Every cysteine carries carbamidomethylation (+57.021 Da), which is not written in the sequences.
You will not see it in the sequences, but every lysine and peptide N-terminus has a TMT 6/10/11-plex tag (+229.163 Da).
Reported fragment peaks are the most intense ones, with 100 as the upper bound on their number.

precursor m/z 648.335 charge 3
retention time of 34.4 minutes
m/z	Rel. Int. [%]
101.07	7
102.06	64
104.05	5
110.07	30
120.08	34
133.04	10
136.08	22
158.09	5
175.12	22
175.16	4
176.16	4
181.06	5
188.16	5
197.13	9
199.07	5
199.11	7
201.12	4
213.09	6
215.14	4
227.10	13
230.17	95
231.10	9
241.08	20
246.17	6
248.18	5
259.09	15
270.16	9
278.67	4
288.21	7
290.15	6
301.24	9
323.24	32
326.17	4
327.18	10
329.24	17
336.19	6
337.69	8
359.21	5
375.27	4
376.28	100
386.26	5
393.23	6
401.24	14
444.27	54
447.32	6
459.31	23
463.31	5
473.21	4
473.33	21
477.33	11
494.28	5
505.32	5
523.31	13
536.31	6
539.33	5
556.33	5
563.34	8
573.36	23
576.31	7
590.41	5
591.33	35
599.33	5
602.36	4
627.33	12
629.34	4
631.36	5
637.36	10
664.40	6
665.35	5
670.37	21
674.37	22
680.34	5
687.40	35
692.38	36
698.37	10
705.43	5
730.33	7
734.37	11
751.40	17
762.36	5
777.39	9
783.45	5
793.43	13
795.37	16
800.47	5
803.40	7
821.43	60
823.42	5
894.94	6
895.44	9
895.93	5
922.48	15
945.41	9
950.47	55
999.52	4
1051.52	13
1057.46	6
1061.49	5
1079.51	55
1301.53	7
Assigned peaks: {"y1": 376.28, "y2": 523.31, "y3": 637.36, "y4": 751.40, "b1": 329.24, "b2": 444.27, "b3": 591.33, "b4": 692.38, "b5": 821.43, "b6": 950.47, "b7": 1079.51, "y2-CH4SO": 459.31, "y3-CH4SO": 573.36, "y4-CH4SO": 687.40, "y4-NH3": 734.37, "b4-H2O": 674.37, "b7-H2O": 1061.49, "a1": 301.24, "a3": 563.34, "a5": 793.43, "a6": 922.48, "a7": 1051.52, "Imm-E": 102.06, "Imm-M": 104.05, "Imm-F": 120.08, "tag ion": 230.17}
Proposed sequence: VDFTEEEINNM[Oxidation]K
Confidence in the match: high
Modified residues: oxidation on M11
Molecular formula: C78[13C]8H137N17[15N]2O29S
Explained intensity: 58%
Backbone bonds with an ion: 11 of 11
Source protein: Ras GTPase-activating-like protein IQGAP1 (IQGAP1, P46940)
Protein positions: 175-186
Protein's organism: Homo sapiens

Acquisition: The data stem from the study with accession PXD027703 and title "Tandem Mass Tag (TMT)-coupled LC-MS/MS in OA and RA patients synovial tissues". Sample origin: Homo sapiens. The sample: run type: fraction series; material: synovial tissue; mixed groups: rheumatoid arthritis pools and osteoarthritis pools; extract: high pH reversed-phase peptide fraction. Protease used: trypsin. Instrument used: Q Exactive. Fragmentation used: HCD.